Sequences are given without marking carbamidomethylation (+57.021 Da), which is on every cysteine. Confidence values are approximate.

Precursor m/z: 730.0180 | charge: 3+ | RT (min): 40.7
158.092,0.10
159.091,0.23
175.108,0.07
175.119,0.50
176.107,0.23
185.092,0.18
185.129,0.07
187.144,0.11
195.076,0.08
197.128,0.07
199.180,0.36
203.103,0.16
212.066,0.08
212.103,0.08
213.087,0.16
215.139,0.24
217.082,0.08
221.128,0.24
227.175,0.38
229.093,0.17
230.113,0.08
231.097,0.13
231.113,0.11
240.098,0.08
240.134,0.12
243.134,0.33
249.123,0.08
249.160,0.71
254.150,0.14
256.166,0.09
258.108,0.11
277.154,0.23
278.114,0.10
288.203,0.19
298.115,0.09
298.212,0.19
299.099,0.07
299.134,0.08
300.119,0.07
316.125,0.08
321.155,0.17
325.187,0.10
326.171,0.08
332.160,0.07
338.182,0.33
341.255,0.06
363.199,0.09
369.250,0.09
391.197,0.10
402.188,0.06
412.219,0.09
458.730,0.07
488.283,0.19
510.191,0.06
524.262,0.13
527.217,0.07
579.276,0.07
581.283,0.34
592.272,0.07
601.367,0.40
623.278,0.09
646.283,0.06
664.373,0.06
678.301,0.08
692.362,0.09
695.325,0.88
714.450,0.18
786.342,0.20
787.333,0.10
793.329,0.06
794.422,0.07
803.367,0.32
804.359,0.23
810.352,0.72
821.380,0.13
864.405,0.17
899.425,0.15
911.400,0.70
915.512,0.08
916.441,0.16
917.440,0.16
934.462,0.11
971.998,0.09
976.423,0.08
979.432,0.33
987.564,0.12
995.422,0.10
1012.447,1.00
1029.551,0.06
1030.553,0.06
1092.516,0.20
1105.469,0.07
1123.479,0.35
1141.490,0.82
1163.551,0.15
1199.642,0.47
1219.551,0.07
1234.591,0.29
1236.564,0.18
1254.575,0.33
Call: LYNNSAGTILETTDNGWYR
Posterior probability: 99%
Monoisotopic mass: 2187.0233 Da
Mass error: +4.1 ppm
Cleavages seen: 14 of 18
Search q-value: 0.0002
Protein match: Gamma-DL-glutamyl hydrolase (pgdS, C7G5B1)
Residues: 118-136
Species: Roseburia intestinalis
Interpreted peaks:
158.092 → y1-NH3
159.091 → W immonium
175.108 → TT-CO internal
175.119 → y1
185.092 → TT-H2O internal
187.144 → TI-CO internal
197.128 → TI-H2O internal
199.180 → IL-CO internal
203.103 → TT internal
212.103 → AGT-H2O internal
213.087 → ET-H2O internal
215.139 → TI internal
217.082 → TD internal
227.175 → IL internal
229.093 → NN internal
230.113 → AGT internal
231.097 → ET internal
243.134 → LE internal
249.160 → a2
277.154 → b2
278.114 → YN internal
298.115 → NNS-H2O internal
316.125 → NNS internal
321.155 → y2-NH3
338.182 → y2
363.199 → a3
391.197 → b3
524.262 → y3
581.283 → y4
592.272 → b5
646.283 → b6-NH3
678.301 → y5-NH3
695.325 → y5
793.329 → y6-NH3
803.367 → b8-H2O
804.359 → b8-NH3
810.352 → y6
821.380 → b8
899.425 → y16++
911.400 → y7
917.440 → b9-NH3
934.462 → b9
995.422 → y8-NH3
1012.447 → y8
1123.479 → y9-H2O
1141.490 → y9
1236.564 → y10-H2O
1254.575 → y10

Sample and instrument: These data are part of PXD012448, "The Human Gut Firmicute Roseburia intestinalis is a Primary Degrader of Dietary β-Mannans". Organism(s): Roseburia intestinalis L1-82. Sample conditions: strain: L1-82; genome: PRJNA30005; medium: YCFA with 0.5% acetylated galactoglucomannan; time: mid-exponential phase. Digestion of the proteins employed trypsin. Tandem mass spectra were obtained on Q Exactive by means of HCD fragmentation.